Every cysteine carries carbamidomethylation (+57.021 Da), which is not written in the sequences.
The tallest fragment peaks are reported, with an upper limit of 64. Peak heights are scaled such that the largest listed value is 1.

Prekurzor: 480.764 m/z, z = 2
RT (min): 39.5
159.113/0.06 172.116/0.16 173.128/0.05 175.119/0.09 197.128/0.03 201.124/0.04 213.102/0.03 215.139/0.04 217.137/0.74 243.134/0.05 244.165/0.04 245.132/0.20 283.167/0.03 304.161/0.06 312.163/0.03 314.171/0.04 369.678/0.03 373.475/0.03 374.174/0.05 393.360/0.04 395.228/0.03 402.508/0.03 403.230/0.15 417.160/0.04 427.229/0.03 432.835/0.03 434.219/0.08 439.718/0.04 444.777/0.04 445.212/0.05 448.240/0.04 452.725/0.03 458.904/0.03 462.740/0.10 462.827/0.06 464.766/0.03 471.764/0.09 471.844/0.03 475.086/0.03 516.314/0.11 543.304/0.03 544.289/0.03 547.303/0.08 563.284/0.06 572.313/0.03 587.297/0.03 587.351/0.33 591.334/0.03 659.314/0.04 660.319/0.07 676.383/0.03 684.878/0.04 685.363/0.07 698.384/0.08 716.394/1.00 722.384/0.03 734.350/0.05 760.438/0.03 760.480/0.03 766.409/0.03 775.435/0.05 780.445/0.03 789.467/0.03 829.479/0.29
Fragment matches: 175.119 -> y1+ +R | 304.161 -> y2+ +E | 403.230 -> y3+ +V | 516.314 -> y4+ +L | 587.351 -> y5+ +A | 716.394 -> y6+ +E | 829.479 -> y7+ +L | 245.132 -> b2+ +ML | 374.174 -> b3+ +E | 445.212 -> b4+ +A | 698.384 -> y6-H2O+ | 217.137 -> a2+ | 215.139 -> int(LE-CO) | 243.134 -> int(LE) | 314.171 -> int(LEA)
Proposed peptide: MLEALVER
Est. probability: 0.99
Formula: C41H73N11O13S; Bond coverage: 7 of 7; Source protein: Chorein N-terminal domain-containing protein (TGME49_291180, S8F0C5); Protein positions: 1-8; Species: Toxoplasma gondii; Order taken from the database: none

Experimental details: The sample was taken from Toxoplasma gondii ME49. Conditions of this sample: extract: streptavidin enrichment of biotinylated proteins, in-gel tryptic digest. Proteins were proteolysed with trypsin.